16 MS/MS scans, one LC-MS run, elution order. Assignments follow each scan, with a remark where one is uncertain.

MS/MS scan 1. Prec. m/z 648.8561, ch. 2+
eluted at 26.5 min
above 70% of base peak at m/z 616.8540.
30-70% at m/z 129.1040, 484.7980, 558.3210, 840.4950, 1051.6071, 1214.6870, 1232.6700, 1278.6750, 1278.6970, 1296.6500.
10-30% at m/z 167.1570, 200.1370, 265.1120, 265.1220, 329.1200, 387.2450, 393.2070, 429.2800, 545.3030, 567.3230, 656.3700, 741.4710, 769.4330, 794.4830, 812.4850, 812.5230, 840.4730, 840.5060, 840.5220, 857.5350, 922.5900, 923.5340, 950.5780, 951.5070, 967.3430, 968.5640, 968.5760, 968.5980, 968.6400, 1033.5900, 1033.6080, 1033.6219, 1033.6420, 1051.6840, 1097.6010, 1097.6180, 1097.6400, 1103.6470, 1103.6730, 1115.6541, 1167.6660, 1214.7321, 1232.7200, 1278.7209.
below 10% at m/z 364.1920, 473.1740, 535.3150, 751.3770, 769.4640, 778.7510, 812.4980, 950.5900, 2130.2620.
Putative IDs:
1. EIREKLAKM(+15.99)Y (0.98)
Theoretical neutral mass: 1295.6908 Da
Error: +5.3 ppm
Share of listed intensity explained: 21%
Source protein: Small ribosomal subunit protein eS24 (RPS24, P62847)
Species: Homo sapiens
Annotation: y2-CH4SO 265.12 | y2 329.12 | b8²⁺ 484.80 | b9²⁺ 558.32 | a6 741.47 | y6 769.43 | b6 769.46 | b7 840.50 | b8-H2O 950.58 | b8 968.60 | b9-H2O 1097.62 | y9-CH4SO 1103.67 | y9 1167.67

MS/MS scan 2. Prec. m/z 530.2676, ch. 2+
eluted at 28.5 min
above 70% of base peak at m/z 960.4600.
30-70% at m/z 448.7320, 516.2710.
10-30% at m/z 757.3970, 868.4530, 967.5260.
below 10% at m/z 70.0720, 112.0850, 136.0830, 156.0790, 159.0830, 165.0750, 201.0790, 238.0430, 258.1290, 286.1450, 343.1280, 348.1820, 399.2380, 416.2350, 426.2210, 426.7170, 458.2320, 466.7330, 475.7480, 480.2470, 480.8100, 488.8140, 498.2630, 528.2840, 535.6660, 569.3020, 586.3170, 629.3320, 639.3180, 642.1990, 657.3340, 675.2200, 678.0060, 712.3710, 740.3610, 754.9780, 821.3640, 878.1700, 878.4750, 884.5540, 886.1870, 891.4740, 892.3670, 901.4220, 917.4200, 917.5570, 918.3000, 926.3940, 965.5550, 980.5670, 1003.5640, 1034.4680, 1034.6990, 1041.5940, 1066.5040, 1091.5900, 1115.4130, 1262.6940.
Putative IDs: unassigned

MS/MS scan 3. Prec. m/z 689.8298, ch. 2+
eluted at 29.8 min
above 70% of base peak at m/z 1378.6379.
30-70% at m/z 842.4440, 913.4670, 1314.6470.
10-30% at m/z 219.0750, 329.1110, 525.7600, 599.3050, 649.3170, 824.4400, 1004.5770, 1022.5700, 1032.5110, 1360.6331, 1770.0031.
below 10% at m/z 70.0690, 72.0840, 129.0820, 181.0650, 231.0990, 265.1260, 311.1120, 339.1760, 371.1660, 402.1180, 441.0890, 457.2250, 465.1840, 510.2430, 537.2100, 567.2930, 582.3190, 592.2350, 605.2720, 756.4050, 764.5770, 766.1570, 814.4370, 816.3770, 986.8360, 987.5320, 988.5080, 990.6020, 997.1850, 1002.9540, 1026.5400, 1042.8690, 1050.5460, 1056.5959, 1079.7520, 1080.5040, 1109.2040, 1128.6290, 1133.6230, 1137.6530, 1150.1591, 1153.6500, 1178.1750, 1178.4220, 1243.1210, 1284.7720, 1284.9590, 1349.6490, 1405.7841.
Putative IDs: none found

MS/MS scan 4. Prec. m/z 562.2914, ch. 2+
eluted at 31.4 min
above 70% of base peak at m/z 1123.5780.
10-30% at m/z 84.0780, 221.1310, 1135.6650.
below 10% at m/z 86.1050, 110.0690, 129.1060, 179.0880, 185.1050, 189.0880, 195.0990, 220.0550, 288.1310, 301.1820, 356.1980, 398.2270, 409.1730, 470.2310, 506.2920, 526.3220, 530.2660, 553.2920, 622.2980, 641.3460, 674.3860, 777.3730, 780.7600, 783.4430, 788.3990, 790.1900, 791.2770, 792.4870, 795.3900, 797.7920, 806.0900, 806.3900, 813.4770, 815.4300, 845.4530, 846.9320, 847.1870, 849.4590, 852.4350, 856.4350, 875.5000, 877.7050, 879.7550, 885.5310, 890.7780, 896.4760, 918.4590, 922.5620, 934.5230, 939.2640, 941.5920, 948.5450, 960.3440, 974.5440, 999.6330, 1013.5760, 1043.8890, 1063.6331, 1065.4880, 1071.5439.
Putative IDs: unidentified

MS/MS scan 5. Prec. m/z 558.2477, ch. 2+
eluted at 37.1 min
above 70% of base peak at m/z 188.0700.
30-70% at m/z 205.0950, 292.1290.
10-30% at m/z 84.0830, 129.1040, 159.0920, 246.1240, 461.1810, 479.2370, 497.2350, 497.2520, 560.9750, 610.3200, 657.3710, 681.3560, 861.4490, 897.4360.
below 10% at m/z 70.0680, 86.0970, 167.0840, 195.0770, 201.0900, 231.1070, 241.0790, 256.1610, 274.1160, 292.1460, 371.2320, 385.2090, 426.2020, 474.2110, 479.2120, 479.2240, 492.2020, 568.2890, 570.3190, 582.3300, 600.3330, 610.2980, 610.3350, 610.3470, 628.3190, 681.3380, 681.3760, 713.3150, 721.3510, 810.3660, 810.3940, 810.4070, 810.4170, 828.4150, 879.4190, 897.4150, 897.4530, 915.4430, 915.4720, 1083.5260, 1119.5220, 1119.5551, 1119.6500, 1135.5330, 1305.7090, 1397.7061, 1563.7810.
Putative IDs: unknown

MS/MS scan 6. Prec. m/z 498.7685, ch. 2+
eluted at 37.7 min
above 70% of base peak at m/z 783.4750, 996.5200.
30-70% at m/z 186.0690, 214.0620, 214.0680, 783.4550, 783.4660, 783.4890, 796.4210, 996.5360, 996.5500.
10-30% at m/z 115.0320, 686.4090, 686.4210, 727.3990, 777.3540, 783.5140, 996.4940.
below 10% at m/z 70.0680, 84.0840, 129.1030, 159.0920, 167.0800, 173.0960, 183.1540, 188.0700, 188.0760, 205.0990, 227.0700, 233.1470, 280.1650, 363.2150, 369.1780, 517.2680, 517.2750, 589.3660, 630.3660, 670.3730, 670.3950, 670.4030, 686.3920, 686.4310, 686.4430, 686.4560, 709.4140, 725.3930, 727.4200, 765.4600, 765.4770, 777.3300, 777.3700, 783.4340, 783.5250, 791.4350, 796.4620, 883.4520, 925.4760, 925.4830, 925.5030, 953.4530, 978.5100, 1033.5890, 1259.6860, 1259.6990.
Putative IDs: no confident match

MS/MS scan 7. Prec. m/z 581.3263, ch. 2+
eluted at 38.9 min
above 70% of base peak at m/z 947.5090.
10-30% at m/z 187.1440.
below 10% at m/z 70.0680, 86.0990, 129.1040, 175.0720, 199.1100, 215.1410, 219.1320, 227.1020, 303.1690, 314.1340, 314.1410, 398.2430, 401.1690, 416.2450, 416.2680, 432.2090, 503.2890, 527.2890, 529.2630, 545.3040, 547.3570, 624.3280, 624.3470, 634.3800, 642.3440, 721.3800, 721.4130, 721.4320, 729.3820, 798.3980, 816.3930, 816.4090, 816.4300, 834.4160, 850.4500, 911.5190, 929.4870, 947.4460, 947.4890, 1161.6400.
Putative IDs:
1. TLPESSKLSSL (0.95)
Theoretical neutral mass: 1160.6289 Da
Error: +7.9 ppm
Share of listed intensity explained: 82%
Source protein: Ferredoxin-fold anticodon-binding domain-containing protein 1 (FDXACB1, Q9BRP7)
Species: Homo sapiens
Annotation: imm(P) 70.07 | imm(L/I) 86.10 | internal-SS 175.07 | a2 187.14 | internal-PE-CO 199.11 | b2 215.14 | y2 219.13 | internal-PE 227.10 | internal-SSK 303.17 | internal-PES 314.13 | internal-PESS 401.17 | internal-ESSK 432.21 | internal-PESSK 529.26 | y6 634.38 | internal-PESSKL 642.34 | y7 721.41 | y8 850.45 | y9-H2O 929.49 | y9 947.51 | parent 1161.64

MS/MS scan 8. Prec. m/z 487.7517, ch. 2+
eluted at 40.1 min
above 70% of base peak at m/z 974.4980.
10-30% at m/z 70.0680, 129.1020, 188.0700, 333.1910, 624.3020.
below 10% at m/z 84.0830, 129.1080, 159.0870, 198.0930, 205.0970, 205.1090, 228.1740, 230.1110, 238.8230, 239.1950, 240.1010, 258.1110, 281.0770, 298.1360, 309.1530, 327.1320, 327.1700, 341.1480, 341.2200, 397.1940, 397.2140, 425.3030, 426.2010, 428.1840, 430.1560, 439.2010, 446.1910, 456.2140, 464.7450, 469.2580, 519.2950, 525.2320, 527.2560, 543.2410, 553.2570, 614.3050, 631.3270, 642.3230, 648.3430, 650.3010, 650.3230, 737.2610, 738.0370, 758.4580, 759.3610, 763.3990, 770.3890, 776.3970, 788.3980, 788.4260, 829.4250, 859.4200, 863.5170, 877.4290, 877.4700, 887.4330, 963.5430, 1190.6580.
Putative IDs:
1. PTQESVKW (0.99)
Theoretical neutral mass: 973.4869 Da
Error: +2.0 ppm
Share of listed intensity explained: 57%
Source protein: Intermembrane lipid transfer protein VPS13A (VPS13A, Q96RL7)
Species: Homo sapiens
Annotation: imm(P) 70.07 | y1 205.10 | b3-H2O 309.15 | b3 327.17 | y2 333.19 | internal-TQES 446.19 | b4 456.21 | y4 519.30 | b5-H2O 525.23 | b5 543.24 | b6-H2O 624.30 | y5 648.34 | y6-NH3 759.36 | b7 770.39 | y6 776.40 | y7-H2O 859.42 | y7 877.43 | parent 974.50

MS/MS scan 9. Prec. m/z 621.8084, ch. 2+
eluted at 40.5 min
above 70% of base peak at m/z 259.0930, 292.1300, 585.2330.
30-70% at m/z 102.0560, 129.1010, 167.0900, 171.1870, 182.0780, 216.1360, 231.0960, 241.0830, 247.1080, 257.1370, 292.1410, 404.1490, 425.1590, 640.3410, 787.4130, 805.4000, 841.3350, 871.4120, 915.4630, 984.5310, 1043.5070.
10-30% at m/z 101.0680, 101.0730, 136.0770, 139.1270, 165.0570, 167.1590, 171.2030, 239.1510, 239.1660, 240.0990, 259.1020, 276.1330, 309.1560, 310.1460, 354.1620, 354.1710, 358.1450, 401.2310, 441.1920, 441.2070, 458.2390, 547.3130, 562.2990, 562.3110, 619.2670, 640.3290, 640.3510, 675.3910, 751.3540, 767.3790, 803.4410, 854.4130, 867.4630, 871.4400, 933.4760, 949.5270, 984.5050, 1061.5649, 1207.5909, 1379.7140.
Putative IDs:
1. EELSKAFQQY (0.95)
Theoretical neutral mass: 1241.5928 Da
Error: +7.6 ppm
Share of listed intensity explained: 37%
Source protein: Coiled-coil domain-containing protein 18 (CCDC18, Q5T9S5)
Species: Homo sapiens
Annotation: a1 102.06 | imm(Y) 136.08 | y1 182.08 | a2 231.10 | b2-H2O 241.08 | b2 259.09 | y2-H2O 292.13 | b3-H2O 354.16 | b4-H2O 441.19 | b8-H2O²⁺ 458.24 | b6-H2O 640.33 | y6-NH3 767.38 | b7-H2O 787.41 | b7 805.40 | y7-NH3 854.41 | y7 871.44 | b8-H2O 915.46 | b8 933.48 | y8 984.51 | b9-H2O 1043.51

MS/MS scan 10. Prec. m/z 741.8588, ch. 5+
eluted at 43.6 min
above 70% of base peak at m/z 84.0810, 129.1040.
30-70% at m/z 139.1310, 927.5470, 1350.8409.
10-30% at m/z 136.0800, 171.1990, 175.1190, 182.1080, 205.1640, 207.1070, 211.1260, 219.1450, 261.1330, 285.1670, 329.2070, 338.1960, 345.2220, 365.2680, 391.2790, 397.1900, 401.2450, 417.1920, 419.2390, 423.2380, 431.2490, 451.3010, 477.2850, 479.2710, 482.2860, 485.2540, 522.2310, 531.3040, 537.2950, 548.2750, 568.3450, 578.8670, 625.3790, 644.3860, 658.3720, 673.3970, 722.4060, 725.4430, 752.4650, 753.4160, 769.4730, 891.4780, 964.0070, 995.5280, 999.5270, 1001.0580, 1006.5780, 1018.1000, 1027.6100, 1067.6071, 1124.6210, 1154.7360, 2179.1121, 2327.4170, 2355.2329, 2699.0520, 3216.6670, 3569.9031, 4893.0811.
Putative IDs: no peptide assigned

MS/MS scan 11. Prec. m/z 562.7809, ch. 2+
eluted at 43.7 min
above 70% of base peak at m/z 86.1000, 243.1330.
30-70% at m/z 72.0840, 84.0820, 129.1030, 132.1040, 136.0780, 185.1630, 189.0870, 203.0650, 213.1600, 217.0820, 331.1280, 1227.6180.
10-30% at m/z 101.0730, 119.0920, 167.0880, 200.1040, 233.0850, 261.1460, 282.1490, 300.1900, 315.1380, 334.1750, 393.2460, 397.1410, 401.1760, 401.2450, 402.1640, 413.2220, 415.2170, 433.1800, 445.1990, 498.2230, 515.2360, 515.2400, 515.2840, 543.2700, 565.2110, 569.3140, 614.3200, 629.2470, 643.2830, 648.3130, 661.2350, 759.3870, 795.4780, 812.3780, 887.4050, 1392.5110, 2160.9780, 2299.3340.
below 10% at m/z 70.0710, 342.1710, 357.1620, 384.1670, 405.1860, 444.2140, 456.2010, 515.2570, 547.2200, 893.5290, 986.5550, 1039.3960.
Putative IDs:
1. VLSDQAYSEL (0.98)
Theoretical neutral mass: 1123.5397 Da
Error: +6.7 ppm
Share of listed intensity explained: 31%
Source protein: Sacsin (SACS, Q9NZJ4)
Species: Homo sapiens
Annotation: y1 132.10 | imm(Y) 136.08 | a2 185.16 | b2 213.16 | y2-H2O 243.13 | y2 261.15 | b3 300.19 | internal-SDQ 331.13 | internal-SDQA 402.16 | b4 415.22 | a5 515.28 | b5 543.27 | b6 614.32

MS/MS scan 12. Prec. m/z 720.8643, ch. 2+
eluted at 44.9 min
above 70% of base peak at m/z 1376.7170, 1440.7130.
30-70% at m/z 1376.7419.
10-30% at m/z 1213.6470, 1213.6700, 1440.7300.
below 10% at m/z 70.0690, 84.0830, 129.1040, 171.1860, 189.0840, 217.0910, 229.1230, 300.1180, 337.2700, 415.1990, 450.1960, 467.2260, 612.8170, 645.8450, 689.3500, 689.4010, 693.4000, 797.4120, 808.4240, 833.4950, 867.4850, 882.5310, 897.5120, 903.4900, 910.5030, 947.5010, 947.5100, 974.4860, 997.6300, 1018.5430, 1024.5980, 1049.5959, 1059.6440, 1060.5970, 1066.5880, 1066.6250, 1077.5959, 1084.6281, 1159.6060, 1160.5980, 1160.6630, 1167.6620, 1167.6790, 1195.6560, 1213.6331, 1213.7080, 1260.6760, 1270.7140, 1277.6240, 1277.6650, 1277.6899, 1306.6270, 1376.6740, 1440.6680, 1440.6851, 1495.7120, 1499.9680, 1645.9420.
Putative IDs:
1. SEM(+15.99)LRDIIREY (0.55)
Annotation: a2 189.08 | b3-CH4SO 300.12 | y3-NH3 450.20 | y3 467.23 | y9²⁺ 612.82 | y5 693.40 | b7-CH4SO 797.41 | y6 808.42 | y7-NH3 947.50 | b8 974.49 | y8-NH3 1060.60 | y8 1077.60 | parent 1440.71

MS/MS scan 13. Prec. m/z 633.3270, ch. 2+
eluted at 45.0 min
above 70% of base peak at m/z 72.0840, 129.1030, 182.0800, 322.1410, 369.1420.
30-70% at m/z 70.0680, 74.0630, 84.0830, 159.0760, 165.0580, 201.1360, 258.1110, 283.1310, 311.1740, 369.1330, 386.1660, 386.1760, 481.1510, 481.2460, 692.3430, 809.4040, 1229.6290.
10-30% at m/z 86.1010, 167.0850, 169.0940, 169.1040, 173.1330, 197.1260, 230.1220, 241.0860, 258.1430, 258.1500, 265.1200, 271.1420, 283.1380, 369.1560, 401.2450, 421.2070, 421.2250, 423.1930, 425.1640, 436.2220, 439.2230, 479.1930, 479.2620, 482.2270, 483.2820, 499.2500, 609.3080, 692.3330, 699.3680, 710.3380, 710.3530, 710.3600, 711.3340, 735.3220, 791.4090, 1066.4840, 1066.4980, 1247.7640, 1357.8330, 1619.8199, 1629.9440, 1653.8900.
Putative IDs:
1. QEQLQTVVGTY (0.99)
Theoretical neutral mass: 1264.6299 Da
Error: +7.5 ppm
Share of listed intensity explained: 36%
Source protein: Caprin-1 (CAPRIN1, Q14444)
Species: Homo sapiens
Annotation: y1 182.08 | b2-NH3 241.09 | b2 258.11 | internal-VGT 258.14 | y2-H2O 265.12 | y2 283.13 | y3-H2O 322.14 | b3-NH3 369.14 | b3 386.17 | y4-H2O 421.21 | y4 439.22 | b4-H2O 481.25 | b4-NH3 482.23 | b4 499.25 | b5-H2O 609.31 | b6-H2O 710.35 | b6-NH3 711.33 | b7-H2O 809.40

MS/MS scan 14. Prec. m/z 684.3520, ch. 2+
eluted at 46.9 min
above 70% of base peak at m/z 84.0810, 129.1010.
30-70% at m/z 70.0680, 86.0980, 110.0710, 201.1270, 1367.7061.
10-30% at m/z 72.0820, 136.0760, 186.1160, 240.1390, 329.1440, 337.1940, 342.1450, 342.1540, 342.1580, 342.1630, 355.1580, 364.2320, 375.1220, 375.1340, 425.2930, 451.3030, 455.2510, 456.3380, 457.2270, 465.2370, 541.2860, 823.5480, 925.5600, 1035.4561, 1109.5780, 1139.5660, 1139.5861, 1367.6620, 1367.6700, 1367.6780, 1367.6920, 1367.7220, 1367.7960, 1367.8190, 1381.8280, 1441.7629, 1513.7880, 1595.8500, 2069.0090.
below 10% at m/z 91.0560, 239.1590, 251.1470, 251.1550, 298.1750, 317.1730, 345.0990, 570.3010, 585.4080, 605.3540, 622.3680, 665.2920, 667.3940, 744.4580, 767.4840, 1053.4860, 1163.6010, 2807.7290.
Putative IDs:
1. VEKDNDVLLHW (0.45)
Annotation: imm(V) 72.08 | imm(K-NH3) 84.08 | imm(L/I) 86.10 | imm(H) 110.07 | a2 201.13 | internal-NDV 329.14 | b6-H2O²⁺ 342.15 | y2 342.16 | internal-LLH 364.23 | b8²⁺ 457.23 | y9²⁺ 570.30 | y5 667.39 | y9 1139.59 | b10 1163.60 | parent 1367.69

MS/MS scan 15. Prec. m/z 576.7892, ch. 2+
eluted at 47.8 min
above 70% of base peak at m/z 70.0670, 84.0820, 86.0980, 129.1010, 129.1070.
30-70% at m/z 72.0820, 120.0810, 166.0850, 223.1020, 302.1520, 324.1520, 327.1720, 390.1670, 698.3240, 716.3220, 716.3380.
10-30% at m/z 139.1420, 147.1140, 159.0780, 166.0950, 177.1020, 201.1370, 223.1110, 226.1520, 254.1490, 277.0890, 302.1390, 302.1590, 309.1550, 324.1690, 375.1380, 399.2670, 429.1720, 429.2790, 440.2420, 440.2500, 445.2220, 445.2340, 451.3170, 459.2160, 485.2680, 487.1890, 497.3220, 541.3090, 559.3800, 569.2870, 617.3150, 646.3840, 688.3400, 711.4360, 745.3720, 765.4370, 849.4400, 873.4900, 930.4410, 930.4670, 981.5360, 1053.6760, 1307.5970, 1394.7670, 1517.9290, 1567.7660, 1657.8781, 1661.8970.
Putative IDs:
1. IEM(+15.99)PTQITGF (0.80)
Annotation: imm(P) 70.07 | imm(L/I) 86.10 | imm(F) 120.08 | y1 166.09 | y2 223.11 | y3 324.15 | b3 390.17 | internal-PTQI 440.25 | b6-H2O 698.32 | b6 716.32 | y7-H2O 745.37 | b8 930.47

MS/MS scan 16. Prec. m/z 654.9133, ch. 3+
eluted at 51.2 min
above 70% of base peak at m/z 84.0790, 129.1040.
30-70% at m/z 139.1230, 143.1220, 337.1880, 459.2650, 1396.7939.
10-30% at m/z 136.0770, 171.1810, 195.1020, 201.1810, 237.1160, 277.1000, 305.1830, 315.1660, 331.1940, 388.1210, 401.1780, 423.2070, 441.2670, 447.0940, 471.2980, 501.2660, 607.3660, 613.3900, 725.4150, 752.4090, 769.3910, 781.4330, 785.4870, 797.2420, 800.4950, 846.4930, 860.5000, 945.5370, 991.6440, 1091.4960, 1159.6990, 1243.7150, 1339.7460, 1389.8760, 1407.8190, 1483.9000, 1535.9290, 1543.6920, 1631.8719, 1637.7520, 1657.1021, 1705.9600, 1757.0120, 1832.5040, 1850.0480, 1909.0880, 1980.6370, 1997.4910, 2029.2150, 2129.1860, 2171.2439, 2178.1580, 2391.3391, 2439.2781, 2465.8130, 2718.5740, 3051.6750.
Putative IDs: none found

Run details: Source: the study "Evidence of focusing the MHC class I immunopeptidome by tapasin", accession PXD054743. The sample is from Homo sapiens. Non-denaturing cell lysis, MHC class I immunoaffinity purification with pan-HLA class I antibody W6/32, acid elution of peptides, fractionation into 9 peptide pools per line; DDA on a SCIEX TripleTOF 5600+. Conditions of this sample: strain: LCL 721.220; material: B-lymphoblast cell line; genotype: HLA-B*44:02 with tapasin; extract: MHC class I immunoaffinity purified peptides, acid eluted; fraction: 5. No protease was added before measurement. The measurements were made on TripleTOF 5600.